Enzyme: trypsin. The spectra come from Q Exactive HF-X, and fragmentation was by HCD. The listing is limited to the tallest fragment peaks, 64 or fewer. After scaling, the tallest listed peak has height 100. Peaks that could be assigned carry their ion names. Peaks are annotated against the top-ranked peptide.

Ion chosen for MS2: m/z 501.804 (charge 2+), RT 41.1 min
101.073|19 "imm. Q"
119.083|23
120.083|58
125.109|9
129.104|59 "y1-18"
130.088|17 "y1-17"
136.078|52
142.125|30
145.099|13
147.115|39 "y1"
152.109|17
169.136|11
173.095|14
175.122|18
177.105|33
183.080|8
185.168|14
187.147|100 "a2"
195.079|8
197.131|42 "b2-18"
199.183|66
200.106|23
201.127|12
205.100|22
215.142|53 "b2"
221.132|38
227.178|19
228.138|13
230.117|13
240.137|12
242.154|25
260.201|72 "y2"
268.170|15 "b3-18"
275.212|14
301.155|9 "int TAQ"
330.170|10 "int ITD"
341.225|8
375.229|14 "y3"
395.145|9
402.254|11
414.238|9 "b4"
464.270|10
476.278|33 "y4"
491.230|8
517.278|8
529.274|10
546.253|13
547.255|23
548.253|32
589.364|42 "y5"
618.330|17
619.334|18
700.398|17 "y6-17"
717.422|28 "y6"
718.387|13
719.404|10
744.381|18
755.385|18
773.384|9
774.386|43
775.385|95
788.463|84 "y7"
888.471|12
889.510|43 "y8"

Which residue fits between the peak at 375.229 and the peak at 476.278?
Measured gap 101.049 versus residue mass 101.048: a match to threonine (T).

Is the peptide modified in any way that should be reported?
No modifications to list.

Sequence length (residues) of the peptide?
The peptide is 9 residues long.

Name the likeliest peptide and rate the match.
LTAQITDLK [near certain]

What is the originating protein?
Fructose-1,6-bisphosphatase class 3 (fbp, A0A2X0R7D9, Brochothrix thermosphacta), residues 632 to 640.

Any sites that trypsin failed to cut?
No site was missed.